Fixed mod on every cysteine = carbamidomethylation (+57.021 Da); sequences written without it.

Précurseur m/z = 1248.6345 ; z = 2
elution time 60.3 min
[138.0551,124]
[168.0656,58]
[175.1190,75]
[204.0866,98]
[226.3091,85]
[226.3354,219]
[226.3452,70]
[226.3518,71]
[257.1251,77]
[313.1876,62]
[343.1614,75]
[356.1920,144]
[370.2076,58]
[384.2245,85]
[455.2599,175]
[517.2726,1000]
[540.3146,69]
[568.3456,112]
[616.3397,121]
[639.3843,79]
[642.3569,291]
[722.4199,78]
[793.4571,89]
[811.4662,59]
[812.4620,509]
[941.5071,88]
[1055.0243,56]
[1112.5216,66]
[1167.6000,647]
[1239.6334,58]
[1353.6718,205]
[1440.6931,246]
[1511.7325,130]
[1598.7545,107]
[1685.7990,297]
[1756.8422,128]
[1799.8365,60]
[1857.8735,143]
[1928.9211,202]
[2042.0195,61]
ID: VVNAAIATASSASGEPEEPVVPSASR (0.99)
Modified residues: none; Formula: C105H174N30O40; Calculated monoisotopic mass: 2495.2504 Da; Precursor mass error: +1.6 ppm; Share of listed intensity explained: 80%; Cleavages seen: 17 of 25; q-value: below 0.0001; Observed mass: 2495.254 Da; Residues whose order the peaks leave open: V1-N3, G14-E15, P16-E17, P19-V20, P22-S25
Annotated peaks:
[138.0551,124] n/a
[168.0656,58] n/a
[175.1190,75] y1
[204.0866,98] n/a
[226.3091,85] n/a
[226.3354,219] n/a
[226.3452,70] n/a
[226.3518,71] n/a
[257.1251,77] int NAA
[313.1876,62] b3
[343.1614,75] int PSAS
[356.1920,144] int VNAA
[370.2076,58] int NAAI
[384.2245,85] b4
[455.2599,175] b5
[517.2726,1000] y5
[540.3146,69] n/a
[568.3456,112] b6
[616.3397,121] y6
[639.3843,79] b7
[642.3569,291] n/a
[722.4199,78] b8-H2O
[793.4571,89] b9-H2O
[811.4662,59] b9
[812.4620,509] y8
[941.5071,88] y9
[1055.0243,56] n/a
[1112.5216,66] n/a
[1167.6000,647] y11
[1239.6334,58] precursor-H2O²⁺
[1353.6718,205] y13
[1440.6931,246] y14
[1511.7325,130] y15
[1598.7545,107] y16
[1685.7990,297] y17
[1756.8422,128] y18
[1799.8365,60] n/a
[1857.8735,143] y19
[1928.9211,202] y20
[2042.0195,61] y21

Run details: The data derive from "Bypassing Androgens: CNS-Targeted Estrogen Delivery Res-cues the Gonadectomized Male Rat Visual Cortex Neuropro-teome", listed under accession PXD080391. Species of origin: Rattus norvegicus. The study asks how androgen deprivation by orchiectomy changes the visual cortex proteome of male Brown Norway rats. It also tests whether brain-targeted estradiol delivery from DHED prodrug eye drops reverses these changes. The discovery comparison is intact (naive) versus orchiectomized rats, n=5 each; a second set compares orchiectomized rats given DHED or vehicle eye drops for 21 days. Recorded for this sample: strain: Brown Norway; material: visual cortex. enzyme=trypsin. The spectra were recorded on Orbitrap Exploris 480.